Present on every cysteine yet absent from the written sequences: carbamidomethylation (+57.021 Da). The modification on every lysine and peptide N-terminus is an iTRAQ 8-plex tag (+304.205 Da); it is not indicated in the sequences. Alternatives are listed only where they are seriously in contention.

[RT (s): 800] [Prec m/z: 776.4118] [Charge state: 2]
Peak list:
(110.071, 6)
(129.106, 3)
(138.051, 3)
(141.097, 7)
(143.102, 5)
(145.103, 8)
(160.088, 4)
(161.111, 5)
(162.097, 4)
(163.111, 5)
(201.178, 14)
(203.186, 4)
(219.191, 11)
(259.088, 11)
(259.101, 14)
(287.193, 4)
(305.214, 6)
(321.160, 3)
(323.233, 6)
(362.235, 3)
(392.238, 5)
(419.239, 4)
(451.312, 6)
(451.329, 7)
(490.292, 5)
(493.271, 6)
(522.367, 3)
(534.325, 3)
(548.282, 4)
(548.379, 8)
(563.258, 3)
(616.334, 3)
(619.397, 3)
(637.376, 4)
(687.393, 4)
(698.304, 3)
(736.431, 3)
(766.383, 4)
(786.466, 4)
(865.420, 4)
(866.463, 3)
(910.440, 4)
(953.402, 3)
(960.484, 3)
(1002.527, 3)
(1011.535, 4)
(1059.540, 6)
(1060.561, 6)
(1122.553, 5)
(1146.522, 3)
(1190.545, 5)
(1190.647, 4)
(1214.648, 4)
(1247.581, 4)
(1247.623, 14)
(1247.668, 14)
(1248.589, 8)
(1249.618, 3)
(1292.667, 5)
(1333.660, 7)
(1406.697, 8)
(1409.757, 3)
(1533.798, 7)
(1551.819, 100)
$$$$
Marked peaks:
- 110.07: imm(H)
- 305.21: whole tag
- 321.16: y(2)-NH3
- 362.24: b(1)
- 419.24: y(3)-H2O
- 493.27: b(2)
- 687.39: y(5)
- 766.38: b(5)
- 786.47: y(6)
- 1002.53: y(8)
- 1059.54: y(9)
- 1214.65: b(9)
- 1551.82: parent
Proposed sequence: GMGSEVHLVYR
Confidence: 0.90
Modifications: only the fixed ones; Chemical formula: C61[13C]7H110N19[15N]O19S; Precursor error: -5.9 ppm; Matched intensity: 35%; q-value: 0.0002; Residues whose order the peaks leave open: S4-E5, H7-V9, Y10-R11

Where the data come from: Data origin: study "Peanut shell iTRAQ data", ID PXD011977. Sample from Arachis hypogaea. Experimental condition: run type: fraction series; material: shell; extract: high-pH reversed-phase peptide fraction; itraq channels: mixed treatment conditions. Protease used: trypsin. Instrument | TripleTOF 5600.